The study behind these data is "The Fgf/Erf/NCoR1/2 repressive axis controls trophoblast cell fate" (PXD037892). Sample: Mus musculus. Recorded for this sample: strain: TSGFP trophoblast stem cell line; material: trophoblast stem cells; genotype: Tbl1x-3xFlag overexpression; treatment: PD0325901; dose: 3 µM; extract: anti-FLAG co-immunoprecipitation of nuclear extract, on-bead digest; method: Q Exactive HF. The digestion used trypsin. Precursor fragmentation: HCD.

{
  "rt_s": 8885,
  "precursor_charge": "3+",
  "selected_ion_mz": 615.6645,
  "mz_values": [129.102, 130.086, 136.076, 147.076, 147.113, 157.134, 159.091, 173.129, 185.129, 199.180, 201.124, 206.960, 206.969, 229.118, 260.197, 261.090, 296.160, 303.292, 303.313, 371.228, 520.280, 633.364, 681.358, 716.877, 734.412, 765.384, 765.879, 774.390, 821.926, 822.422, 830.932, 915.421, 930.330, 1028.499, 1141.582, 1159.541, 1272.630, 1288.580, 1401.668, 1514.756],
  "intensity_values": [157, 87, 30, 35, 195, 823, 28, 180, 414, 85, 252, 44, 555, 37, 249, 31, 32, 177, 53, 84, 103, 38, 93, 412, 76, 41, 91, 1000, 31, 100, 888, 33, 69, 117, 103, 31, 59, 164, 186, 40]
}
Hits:
* ALIDALRDNETLMELK [0.99]
Modified residues: none; Formula: C79H137N21O27S; Precursor error: +0.2 ppm; Bonds covered: 9 of 15; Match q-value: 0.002; Species: Mus musculus; Precursor neutral mass: 1843.972 Da; Peptide ends: one end was not made by the enzyme
Matched peaks: y1 = 147.113 | y2 = 260.197 | y4 = 520.280 | y5 = 633.364 | y6 = 734.412 | y11²⁺ = 681.358 | y12²⁺ = 716.877 | y13²⁺ = 774.390 | y14²⁺ = 830.932 | b2 = 185.129 | y1-H2O = 129.102 | y1-NH3 = 130.086 | y3-H2O = 371.228 | y13-H2O²⁺ = 765.384 | y13-NH3²⁺ = 765.879 | y14-H2O²⁺ = 821.926 | y14-NH3²⁺ = 822.422 | a2 = 157.134 | internal ID-CO = 201.124 | internal ID = 229.118 | internal ME = 261.090